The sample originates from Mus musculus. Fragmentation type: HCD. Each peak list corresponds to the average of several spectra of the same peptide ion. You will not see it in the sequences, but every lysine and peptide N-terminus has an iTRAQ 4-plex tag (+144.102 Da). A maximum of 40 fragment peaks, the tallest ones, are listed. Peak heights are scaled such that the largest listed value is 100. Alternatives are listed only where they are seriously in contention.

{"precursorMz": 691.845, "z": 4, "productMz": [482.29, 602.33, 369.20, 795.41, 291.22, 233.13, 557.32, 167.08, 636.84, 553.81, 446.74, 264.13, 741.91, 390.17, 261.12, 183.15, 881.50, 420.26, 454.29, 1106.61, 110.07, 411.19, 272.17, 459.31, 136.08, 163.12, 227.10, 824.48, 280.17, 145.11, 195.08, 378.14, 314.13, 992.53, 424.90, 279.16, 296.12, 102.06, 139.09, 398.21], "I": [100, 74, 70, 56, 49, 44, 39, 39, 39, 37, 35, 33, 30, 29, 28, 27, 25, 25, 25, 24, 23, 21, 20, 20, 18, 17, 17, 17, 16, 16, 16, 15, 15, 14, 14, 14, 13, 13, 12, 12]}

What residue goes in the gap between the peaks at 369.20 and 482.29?
The residue mass of leucine or isoleucine (L/I) is 113.08, which matches the gap of 113.09.

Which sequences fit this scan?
{"SHIPSEPYEPIS[Phospho]PPQGPAVHEK": "high"}

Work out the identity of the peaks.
[(102.06, "immonium E"), (110.07, "immonium H"), (136.08, "immonium Y"), (145.11, "cleaved tag"), (227.10, "internal EP"), (233.13, "internal PY-CO"), (261.12, "internal PY"), (279.16, "y3(2+)"), (291.22, "y1"), (296.12, "internal PSE-H2O"), (314.13, "internal PSE"), (369.20, "b2"), (378.14, "internal PIS[Phospho]"), (390.17, "internal EPY"), (398.21, "b6(2+)"), (411.19, "internal PSEP"), (420.26, "y2"), (446.74, "b7(2+)"), (454.29, "a3"), (482.29, "b3"), (553.81, "y9(2+)"), (557.32, "y3"), (602.33, "y10(2+)"), (636.84, "y11-H3PO4(2+)"), (741.91, "y13-H3PO4(2+)"), (795.41, "b6"), (824.48, "y6"), (881.50, "y7"), (992.53, "y8-NH3"), (1106.61, "y9")]

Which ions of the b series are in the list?
b2, b3, b6 and b7.